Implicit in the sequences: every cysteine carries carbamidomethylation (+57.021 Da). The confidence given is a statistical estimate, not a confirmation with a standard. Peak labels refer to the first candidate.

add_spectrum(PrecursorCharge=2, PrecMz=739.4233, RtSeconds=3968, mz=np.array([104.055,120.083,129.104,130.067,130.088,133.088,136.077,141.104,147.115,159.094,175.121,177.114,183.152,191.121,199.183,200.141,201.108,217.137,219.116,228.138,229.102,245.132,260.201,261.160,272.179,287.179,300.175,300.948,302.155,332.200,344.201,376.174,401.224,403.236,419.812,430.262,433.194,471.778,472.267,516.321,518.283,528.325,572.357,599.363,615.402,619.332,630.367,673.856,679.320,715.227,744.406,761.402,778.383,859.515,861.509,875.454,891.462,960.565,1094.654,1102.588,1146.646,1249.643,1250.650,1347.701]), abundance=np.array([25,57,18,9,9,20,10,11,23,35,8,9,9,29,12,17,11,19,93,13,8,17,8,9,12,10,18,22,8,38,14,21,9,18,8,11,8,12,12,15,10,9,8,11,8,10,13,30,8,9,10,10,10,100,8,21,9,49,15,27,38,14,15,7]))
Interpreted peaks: 147.115 = y1, 261.160 = y2, 403.236 = y4, 516.321 = y5, 859.515 = y8, 430.262 = y8++, 960.565 = y9, 630.367 = y11++, 219.116 = b2, 332.200 = b3, 518.283 = b4, 619.332 = b5, 1146.646 = b10, 129.104 = y1-H2O, 130.088 = y1-NH3, 471.778 = y9-H2O++, 472.267 = y9-NH3++, 191.121 = a2, 217.137 = internal PF-CO, 245.132 = internal PF, 272.179 = internal IW-CO, 300.175 = internal IW, 344.201 = internal PFV, 401.224 = internal IWT, 528.325 = internal PFVLA, 599.363 = internal PFVLAA, 120.083 = F immonium, 159.094 = W immonium
Top candidate: FAIWTPFVLAANK
Confidence: 0.99
Modified residues: none
Chemical formula: C74H108N16O16
Calculated monoisotopic mass: 1476.8129 Da
Explained intensity: 61%
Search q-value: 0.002
Observed mass: 1476.832 Da
Order taken from the database: F1-A2, P6-V8

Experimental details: Sample conditions: material: bacterial cells; medium: meat simulation medium; time: exponential growth phase. Proteolysis: trypsin. Measured on Q Exactive HF-X (HCD).